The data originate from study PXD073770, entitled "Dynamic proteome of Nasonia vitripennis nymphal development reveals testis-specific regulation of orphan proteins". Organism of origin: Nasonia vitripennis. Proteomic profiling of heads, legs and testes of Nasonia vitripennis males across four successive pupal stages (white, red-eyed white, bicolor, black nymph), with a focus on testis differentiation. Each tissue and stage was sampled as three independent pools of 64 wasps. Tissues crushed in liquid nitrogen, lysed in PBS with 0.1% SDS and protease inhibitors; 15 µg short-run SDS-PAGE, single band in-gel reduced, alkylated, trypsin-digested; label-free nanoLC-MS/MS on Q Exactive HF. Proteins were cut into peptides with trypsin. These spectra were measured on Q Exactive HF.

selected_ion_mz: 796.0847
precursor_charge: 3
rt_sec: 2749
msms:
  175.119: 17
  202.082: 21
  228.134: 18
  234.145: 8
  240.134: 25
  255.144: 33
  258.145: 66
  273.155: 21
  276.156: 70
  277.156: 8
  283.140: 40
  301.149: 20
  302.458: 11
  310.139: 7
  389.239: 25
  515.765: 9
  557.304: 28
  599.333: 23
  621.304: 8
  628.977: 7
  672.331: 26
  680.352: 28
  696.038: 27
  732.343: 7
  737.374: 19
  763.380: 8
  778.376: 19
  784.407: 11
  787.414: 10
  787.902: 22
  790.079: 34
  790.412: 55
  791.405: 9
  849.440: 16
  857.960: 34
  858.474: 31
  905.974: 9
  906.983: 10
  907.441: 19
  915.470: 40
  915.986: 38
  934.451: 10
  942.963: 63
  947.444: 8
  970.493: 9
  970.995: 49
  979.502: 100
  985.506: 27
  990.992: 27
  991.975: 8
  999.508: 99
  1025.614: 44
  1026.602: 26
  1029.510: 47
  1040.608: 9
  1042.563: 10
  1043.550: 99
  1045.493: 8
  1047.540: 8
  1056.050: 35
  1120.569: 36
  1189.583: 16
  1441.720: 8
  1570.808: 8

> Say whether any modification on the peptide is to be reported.
No, nothing to report.

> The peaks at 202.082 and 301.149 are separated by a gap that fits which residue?
A residue mass of 99.068, that of valine (V), matches the observed gap of 99.067.

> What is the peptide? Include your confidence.
1. GGSVKQDFQLEQRPENALIEK: 99%

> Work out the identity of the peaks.
202.082	b3
258.145	y2-H2O
273.155	a4
276.156	y2
283.140	b4-H2O
301.149	b4
389.239	y3
557.304	b6
599.333	y10 2+
672.331	b7
737.374	b13 2+
790.079	prec-H2O 3+
790.412	prec-NH3 3+
849.440	y14-NH3 2+
857.960	y14 2+
907.441	b16 2+
915.470	y15 2+
934.451	b17-NH3 2+
942.963	b17 2+
970.493	y16-H2O 2+
970.995	y16-NH3 2+
979.502	y16 2+
990.992	b18-NH3 2+
999.508	b18 2+
1043.550	y17 2+
1047.540	b19-NH3 2+
1056.050	b19 2+
1120.569	b20 2+
1189.583	b11
1570.808	b14

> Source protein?
glutamate synthase (NADH) (A0A7M7QRP9), residues 1255 to 1275; it is shared, with other genes numbering 2.

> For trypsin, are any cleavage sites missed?
1 left uncut: after K5.